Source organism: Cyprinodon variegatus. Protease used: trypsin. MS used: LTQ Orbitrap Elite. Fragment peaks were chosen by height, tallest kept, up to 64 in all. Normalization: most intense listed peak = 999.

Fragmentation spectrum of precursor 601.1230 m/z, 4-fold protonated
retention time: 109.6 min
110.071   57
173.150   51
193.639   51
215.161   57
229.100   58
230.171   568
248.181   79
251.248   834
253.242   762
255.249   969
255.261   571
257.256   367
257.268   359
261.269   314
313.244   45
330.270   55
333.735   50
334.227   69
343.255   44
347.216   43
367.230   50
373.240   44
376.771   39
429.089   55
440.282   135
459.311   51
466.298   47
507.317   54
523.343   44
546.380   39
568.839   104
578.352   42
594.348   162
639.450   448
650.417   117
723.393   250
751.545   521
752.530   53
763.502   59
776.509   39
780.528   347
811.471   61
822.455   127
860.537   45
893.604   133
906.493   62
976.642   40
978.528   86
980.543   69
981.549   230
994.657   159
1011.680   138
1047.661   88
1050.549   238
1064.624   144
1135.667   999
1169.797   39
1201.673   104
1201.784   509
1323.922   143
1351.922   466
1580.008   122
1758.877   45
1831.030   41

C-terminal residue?
Residue: lysine (K).

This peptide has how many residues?
15 residues.

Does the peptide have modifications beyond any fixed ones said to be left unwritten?
Yes (a TMT 6/10/11-plex tag on the N-terminus, a TMT 6/10/11-plex tag on K8 and a TMT 6/10/11-plex tag on K15).

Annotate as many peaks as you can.
y2 +MK(+229.16) 507.317 | y3 +S 594.348 | y4 +E 723.393 | y5 +V 822.455 | y7 +PM 1050.549 | y10 2+ +ITK(+229.16) 811.471 | b1 2+ +(+229.16)-R 193.639 | b4 2+ +API 334.227 | b5 +L 780.528 | b6 +I 893.604 | b7 +T 994.657 | b8 +K(+229.16) 1351.922 | b10 +PM 1580.008 | b2-NH3 440.282 | b4-NH3 650.417 | b5-NH3 763.502 | b7-H2O 976.642 | a5 752.530 | a8 1323.922 | intact tag 230.171

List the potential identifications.
(+229.16)-RAPILITK(+229.16)PMVESMK(+229.16) (prob. 99%)

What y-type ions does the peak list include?
y2, y3, y4, y5, y7 and y10.